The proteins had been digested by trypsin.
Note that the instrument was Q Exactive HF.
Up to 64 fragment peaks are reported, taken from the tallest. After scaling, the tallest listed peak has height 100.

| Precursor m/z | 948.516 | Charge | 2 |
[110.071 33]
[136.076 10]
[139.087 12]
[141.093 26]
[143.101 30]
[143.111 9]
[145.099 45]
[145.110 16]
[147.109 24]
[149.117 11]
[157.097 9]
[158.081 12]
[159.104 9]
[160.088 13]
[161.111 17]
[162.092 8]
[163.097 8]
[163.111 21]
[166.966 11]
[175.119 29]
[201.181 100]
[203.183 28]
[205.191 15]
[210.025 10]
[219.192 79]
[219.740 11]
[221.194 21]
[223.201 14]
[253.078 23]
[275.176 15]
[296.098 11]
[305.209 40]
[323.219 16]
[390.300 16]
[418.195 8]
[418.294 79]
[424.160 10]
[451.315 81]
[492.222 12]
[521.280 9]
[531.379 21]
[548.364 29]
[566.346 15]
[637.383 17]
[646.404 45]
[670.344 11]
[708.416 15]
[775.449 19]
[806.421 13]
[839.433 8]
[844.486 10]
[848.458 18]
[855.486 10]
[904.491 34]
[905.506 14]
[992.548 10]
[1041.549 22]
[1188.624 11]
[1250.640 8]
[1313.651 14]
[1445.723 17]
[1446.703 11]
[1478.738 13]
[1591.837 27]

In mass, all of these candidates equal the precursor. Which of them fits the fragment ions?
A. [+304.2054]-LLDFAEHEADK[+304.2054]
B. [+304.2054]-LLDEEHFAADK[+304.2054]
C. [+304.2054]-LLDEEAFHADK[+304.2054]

Answer: B
Series b and y, matched ions: 9 for A, 17 for B and 12 for C.

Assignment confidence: 99%
Peak annotations:
451.315	y1
418.294	b1
646.404	b3
904.491	b5
110.071	Imm-H
1041.549	b6
531.379	b2
775.449	b4
637.383	y3
1445.723	b10
390.300	a1
708.416	y4
566.346	y2
1478.738	y10
1188.624	b7
992.548	y6
855.486	y5
521.280	b6 2+
1250.640	y8